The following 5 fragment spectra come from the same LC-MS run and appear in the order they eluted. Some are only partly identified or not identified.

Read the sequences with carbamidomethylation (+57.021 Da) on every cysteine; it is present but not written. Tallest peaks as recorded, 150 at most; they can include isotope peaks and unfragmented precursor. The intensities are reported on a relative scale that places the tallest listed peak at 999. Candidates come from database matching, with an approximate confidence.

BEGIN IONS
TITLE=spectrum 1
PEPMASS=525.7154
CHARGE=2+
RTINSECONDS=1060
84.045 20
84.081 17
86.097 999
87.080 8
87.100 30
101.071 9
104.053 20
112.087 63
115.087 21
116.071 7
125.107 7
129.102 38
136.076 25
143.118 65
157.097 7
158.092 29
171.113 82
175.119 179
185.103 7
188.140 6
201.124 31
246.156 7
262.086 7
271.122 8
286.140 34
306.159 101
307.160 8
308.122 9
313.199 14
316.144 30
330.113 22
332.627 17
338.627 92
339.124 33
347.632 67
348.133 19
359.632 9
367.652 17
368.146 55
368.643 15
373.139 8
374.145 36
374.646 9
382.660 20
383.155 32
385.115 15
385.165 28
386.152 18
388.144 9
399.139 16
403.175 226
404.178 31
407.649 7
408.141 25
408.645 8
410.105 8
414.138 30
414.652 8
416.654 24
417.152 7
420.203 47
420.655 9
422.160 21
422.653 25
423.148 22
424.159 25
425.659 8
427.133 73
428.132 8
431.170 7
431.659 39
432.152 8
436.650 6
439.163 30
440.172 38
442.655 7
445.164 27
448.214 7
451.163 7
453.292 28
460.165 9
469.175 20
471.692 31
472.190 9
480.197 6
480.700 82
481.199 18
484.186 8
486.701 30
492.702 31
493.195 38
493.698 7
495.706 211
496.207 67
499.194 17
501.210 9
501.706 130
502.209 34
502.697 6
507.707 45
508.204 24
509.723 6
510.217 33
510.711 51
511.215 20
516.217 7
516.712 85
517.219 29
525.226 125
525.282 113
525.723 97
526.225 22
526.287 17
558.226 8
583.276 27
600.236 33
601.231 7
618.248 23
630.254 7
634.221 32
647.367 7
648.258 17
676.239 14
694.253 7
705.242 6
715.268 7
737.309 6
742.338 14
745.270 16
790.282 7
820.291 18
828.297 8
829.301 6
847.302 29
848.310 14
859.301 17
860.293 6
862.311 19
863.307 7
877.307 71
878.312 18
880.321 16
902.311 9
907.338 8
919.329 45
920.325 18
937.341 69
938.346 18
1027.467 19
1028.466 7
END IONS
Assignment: unidentified

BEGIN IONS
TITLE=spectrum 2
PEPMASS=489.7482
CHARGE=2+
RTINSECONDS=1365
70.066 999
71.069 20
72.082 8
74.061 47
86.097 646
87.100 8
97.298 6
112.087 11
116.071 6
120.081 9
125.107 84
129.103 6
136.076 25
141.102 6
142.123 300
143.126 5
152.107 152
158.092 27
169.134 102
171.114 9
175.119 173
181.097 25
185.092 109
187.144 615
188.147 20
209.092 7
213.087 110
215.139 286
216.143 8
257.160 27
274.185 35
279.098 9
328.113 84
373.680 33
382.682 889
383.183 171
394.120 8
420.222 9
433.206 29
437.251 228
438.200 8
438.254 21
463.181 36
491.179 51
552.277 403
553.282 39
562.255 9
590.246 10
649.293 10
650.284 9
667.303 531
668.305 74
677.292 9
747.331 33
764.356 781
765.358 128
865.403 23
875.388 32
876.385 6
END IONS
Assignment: LTPDDYVR
Confidence: very high
Annotated peaks: imm. P 70.066, imm. P+i 71.069, imm. V 72.082, imm. T 74.061, imm. L/I 86.097, imm. L/I+i 87.100, imm. R-NH3 112.087, imm. Y 136.076, y1-NH3 158.092, y1 175.119, PD-CO internal 185.092, a2 187.144, a2+i 188.147, PD internal 213.087, b2 215.139, b2+i 216.143, y2-NH3 257.160, y2 274.185, DY internal 279.098, PDD internal 328.113, y6-H2O(2+) 373.680, y6(2+) 382.682, y6(2+)+i 383.183, y3-NH3 420.222, y7(2+) 433.206, y3 437.251, y3+i 438.254, PDDY internal 491.179, y4 552.277, y4+i 553.282, PDDYV internal 590.246, y5-H2O 649.293, y5-NH3 650.284, y5 667.303, y5+i 668.305, y6-NH3 747.331, y6 764.356, y6+i 765.358, y7 865.403

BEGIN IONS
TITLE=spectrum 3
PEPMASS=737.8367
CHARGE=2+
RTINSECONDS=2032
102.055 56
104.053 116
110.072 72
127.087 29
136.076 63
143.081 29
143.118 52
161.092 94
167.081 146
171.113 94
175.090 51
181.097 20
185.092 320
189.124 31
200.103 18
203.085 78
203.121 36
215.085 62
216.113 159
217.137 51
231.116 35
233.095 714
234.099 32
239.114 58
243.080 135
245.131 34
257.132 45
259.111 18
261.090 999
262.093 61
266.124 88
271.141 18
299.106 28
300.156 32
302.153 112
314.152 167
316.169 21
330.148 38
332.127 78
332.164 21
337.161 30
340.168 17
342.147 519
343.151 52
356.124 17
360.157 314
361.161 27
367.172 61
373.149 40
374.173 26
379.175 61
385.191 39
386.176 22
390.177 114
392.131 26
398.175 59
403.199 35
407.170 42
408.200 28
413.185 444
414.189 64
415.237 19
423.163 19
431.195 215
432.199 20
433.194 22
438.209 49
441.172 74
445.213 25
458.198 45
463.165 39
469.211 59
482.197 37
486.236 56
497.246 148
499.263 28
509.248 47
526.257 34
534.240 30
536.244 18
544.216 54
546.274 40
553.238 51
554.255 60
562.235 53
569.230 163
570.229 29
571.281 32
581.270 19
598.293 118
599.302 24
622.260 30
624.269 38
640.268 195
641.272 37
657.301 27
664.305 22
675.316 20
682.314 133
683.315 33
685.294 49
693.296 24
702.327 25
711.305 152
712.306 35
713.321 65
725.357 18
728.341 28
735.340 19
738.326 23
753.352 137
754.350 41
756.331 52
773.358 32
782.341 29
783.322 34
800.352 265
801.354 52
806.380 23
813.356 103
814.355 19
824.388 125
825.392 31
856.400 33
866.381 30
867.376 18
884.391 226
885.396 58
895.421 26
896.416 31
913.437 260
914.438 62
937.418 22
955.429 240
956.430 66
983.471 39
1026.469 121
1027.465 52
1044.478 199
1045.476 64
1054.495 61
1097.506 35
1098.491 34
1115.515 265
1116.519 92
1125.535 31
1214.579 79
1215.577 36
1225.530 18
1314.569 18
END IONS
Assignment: EMVAMLSDTHQAAA
Confidence: very high
Annotated peaks: a1 102.055, imm. M 104.053, imm. H 110.072, y2-H2O 143.081, VA-CO internal 143.118, y2 161.092, VA internal 171.113, AM-CO internal 175.090, QA internal 200.103, AM internal 203.085, MV-CO internal 203.121, ML-CO internal 217.137, MV internal 231.116, a2 233.095, a2+i 234.099, TH internal 239.114, b2-H2O 243.080, ML internal 245.131, b2 261.090, b2+i 262.093, HQ internal 266.124, QAA internal 271.141, MVA internal 302.153, AML internal 316.169, a3 332.164, HQA internal 337.161, b3-H2O 342.147, b3-H2O+i 343.151, b3 360.157, b3+i 361.161, THQ internal 367.172, a4 403.199, HQAA internal 408.200, b4-H2O 413.185, b4-H2O+i 414.189, VAML internal 415.237, b4 431.195, b4+i 432.199, MVAM internal 433.194, THQA internal 438.209, SDTH internal 441.172, DTHQ internal 482.197, y5 497.246, a5 534.240, b5 562.235, y6-NH3 581.270, y6 598.293, y6+i 599.302, y13-H2O(2+) 664.305, b6 675.316, y7 713.321, y8-H2O 782.341, y8-NH3 783.322, y8 800.352, y8+i 801.354, y9-H2O 895.421, y9-NH3 896.416, y9 913.437, y9+i 914.438, y10-H2O 1026.469, y10-H2O+i 1027.465, y10 1044.478, y10+i 1045.476, y11-H2O 1097.506, y11-NH3 1098.491, y11 1115.515, y11+i 1116.519, y12 1214.579, y12+i 1215.577, b11-H2O 1225.530, b12 1314.569

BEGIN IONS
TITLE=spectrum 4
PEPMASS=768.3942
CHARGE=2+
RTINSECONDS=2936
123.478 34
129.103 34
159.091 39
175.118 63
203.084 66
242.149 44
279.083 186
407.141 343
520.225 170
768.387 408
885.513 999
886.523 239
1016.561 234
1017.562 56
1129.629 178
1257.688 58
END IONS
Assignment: MM(ox)QLMPATASLVAR
Confidence: low
Lower-ranked matches: M(ox)MQLMPATASLVAR [low]
Annotated peaks for the leading candidate: y1 175.118, QL internal 242.149, b2 279.083, b3 407.141, b4 520.225, p(2+) 768.387, y9 885.513, y9+i 886.523, y10 1016.561, y10+i 1017.562, y11 1129.629, y12 1257.688

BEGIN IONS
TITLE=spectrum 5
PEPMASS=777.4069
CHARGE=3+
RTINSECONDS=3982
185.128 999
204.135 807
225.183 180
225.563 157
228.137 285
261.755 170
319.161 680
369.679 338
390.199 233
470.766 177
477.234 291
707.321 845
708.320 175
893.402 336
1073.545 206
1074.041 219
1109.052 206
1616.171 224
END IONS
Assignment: IAAGATALRDLVVDAWTESAN(deam)GK
Confidence: high
Annotated peaks: b2 185.128, y2 204.135, y3 319.161, y4 390.199, b10(2+) 470.766, y5 477.234, y7 707.321, y7+i 708.320, y8 893.402, y21(2+) 1073.545, y21(2+)+i 1074.041

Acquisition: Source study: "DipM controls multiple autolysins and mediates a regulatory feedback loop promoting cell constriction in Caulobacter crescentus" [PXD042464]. This one is from Caulobacter vibrioides. Recorded for this sample: strain: NA1000 derivative; material: cells; extract: anti-FLAG co-immunoprecipitation after formaldehyde crosslinking. Protease used: trypsin. The peptide ions were fragmented by HCD; the mass spectrometer was Q Exactive Plus.